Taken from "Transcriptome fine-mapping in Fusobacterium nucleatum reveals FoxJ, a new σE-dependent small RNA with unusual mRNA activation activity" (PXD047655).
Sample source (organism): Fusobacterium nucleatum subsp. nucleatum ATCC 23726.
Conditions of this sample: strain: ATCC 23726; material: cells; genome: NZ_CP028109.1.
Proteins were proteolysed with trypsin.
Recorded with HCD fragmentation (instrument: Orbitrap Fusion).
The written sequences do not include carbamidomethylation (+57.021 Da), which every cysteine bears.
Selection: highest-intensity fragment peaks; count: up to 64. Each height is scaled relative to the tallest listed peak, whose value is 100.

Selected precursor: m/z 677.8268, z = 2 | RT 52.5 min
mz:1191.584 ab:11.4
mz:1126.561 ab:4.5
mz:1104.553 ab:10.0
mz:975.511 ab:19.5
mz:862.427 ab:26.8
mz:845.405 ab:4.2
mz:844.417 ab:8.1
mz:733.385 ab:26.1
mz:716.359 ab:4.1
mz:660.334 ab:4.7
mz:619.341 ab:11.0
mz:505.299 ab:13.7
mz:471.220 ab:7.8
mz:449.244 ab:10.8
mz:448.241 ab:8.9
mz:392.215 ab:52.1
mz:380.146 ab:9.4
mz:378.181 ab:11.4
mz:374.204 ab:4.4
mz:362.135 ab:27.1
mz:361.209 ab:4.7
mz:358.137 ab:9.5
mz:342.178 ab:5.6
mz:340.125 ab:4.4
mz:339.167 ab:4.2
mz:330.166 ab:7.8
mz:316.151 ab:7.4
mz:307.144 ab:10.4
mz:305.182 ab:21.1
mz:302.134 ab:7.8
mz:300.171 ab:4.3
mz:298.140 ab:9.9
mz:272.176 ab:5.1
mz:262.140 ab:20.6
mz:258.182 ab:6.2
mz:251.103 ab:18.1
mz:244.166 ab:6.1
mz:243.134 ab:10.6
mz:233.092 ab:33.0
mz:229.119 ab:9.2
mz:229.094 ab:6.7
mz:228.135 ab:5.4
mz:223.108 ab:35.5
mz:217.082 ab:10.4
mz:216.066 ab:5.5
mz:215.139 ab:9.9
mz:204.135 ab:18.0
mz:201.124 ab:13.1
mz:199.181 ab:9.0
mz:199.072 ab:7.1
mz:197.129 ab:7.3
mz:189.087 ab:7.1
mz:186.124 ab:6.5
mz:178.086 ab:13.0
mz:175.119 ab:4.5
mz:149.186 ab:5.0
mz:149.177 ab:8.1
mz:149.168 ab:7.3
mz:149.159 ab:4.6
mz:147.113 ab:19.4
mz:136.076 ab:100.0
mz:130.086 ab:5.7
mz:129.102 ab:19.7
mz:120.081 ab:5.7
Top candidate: YSELENNISTGK 99%
PTMs: none; Chemical formula: C57H91N15O23; Calculated mass: 1353.6412 Da; Precursor mass error: -1.6 ppm; Share of listed intensity explained: 75%; Cleavages seen: 11 of 11; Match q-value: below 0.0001; Protein: tRNA (guanine-N(7)-)-methyltransferase (trmB, D5RF90); Residues: 280-291; Protein's organism: Fusobacterium nucleatum; Precursor neutral mass: 1353.639 Da; Residues the ladder does not order: none
Identified fragments: 129.10 -> y1-H2O; 130.09 -> y1-NH3; 136.08 -> immonium Y; 147.11 -> y1; 186.12 -> y2-H2O; 189.09 -> int ST; 199.07 -> int SE-H2O; 201.12 -> int IS; 204.14 -> y2; 215.14 -> int EL-CO; 217.08 -> int SE; 223.11 -> a2; 228.14 -> int NI; 229.09 -> int NN; 233.09 -> b2-H2O; 243.13 -> int EL; 251.10 -> b2; 305.18 -> y3; 330.17 -> int SEL; 340.13 -> int ENN-H2O; 342.18 -> int NNI; 358.14 -> int ENN; 362.14 -> b3-H2O; 374.20 -> y4-H2O; 380.15 -> b3; 392.22 -> y4; 471.22 -> int LENN; 505.30 -> y5; 619.34 -> y6; 716.36 -> y7-NH3; 733.39 -> y7; 844.42 -> y8-H2O; 845.41 -> y8-NH3; 862.43 -> y8; 975.51 -> y9; 1104.55 -> y10; 1191.58 -> y11